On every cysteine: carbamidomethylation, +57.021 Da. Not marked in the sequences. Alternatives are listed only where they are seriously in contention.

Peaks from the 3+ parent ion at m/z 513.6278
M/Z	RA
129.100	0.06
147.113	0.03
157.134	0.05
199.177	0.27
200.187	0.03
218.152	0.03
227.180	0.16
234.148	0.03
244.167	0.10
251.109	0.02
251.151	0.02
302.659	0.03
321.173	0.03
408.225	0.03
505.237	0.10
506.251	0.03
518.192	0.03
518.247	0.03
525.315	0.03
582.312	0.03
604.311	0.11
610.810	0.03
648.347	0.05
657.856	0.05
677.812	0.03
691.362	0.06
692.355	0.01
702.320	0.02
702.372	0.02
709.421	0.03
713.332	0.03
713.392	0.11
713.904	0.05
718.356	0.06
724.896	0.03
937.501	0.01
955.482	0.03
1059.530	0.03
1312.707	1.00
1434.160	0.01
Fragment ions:
y12	1312.707
a2	199.177
y5	604.311
y13(2+)	713.392
y12-NH3(2+)	648.347
y10	1059.530
y1	147.113
y2	234.148
y5(2+)	302.659
y3	321.173
Match: ILPRPGTISPWSSK
Confidence: 99%
Modifications: none
Chemical formula: C71H115N19O19
Error: -0.1 ppm
Matched intensity: 58%
Bond coverage: 7 of 13
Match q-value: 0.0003
Residues the ladder does not order: P3-R4, P5-S9, P10-W11

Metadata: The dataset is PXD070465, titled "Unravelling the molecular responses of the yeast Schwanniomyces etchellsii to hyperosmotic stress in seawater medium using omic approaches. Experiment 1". Experimental condition: organism: Schwanniomyces etchellsii; strain: CECT 11406; material: yeast cells. Protein digestion was performed with trypsin. MS/MS acquired on TripleTOF 6600+.